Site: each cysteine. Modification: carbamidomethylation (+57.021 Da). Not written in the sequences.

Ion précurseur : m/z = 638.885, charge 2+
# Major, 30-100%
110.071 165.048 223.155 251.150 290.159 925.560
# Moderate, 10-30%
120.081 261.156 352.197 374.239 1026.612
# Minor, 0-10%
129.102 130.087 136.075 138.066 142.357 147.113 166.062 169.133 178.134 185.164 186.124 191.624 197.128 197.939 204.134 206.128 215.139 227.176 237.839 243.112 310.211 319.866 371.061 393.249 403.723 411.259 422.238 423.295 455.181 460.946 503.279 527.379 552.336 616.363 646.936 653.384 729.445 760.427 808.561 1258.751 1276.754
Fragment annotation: -
Proposed peptide: none found
Observed mass: 1275.755 Da

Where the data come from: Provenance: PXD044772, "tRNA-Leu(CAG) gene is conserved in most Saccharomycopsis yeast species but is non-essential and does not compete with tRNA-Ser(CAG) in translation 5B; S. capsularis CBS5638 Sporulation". The analysed material came from Saccharomycopsis capsularis. The sample: strain: CBS5638; material: cells; treatment: sporulation; time: 24 days; medium: YM agar. Proteins were digested with trypsin. The instrument used was Q Exactive. Note that fragments of known charge are reported as if singly charged.